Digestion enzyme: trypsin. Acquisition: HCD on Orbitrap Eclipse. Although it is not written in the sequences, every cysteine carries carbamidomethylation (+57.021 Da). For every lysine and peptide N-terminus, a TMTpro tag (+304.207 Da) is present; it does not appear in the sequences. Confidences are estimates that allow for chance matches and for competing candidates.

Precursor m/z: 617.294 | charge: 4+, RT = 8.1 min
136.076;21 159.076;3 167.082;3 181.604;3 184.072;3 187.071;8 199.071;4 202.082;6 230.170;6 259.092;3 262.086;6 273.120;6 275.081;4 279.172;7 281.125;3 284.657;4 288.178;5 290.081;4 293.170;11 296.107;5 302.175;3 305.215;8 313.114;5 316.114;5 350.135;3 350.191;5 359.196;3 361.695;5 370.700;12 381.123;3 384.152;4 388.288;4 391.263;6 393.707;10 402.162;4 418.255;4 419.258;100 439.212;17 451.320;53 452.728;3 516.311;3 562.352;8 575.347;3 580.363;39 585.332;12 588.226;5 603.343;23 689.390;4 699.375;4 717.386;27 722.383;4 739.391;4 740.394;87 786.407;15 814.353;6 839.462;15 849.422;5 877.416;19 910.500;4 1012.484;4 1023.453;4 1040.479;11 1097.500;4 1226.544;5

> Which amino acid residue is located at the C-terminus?
Lysine, K.

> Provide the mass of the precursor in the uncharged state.
The neutral mass is 2465.147 Da, from (m/z − 1.00728) × 4.

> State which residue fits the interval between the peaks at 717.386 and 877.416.
The observed gap, 160.030, agrees with the residue mass of cysteine (C) with carbamidomethylation, 160.031.

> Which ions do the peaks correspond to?
m/z 451.320: y1 +K
m/z 580.363: y2 +E
m/z 740.394: y3 +C
m/z 370.700: y3++
m/z 839.462: y4 +V
m/z 910.500: y5 +A
m/z 419.258: b1 +N
m/z 516.311: b2 +P
m/z 603.343: b3 +S
m/z 717.386: b4 +N
m/z 877.416: b5 +C
m/z 1040.479: b6 +Y
m/z 1097.500: b7 +G
m/z 1226.544: b8 +E
m/z 562.352: y2-H2O
m/z 722.383: y3-H2O
m/z 361.695: y3-H2O++
m/z 585.332: b3-H2O
m/z 699.375: b4-H2O
m/z 1023.453: b6-NH3
m/z 391.263: a1
m/z 575.347: a3
m/z 689.390: a4
m/z 849.422: a5
m/z 1012.484: a6
m/z 159.076: int. GE-CO
m/z 184.072: int. SN-H2O
m/z 187.071: int. GE
m/z 202.082: int. SN
m/z 259.092: int. EE
m/z 262.086: int. CE-CO
m/z 273.120: int. SNA
m/z 275.081: int. NC
m/z 290.081: int. CE
m/z 316.114: int. GEE
m/z 350.135: int. YGE
m/z 381.123: int. CYG
m/z 402.162: int. ESNA
m/z 136.076: Y immonium
m/z 305.215: whole tag

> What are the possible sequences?
NPSNCYGEESNAVCEK
Assignment confidence: very high

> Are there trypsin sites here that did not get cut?
None present.

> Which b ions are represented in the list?
b1, b2, b3, b4, b5, b6, b7 and b8.

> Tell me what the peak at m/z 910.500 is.
m/z 910.500 is identified as y5, representing the last 5 residues (AVCEK), charge 1+.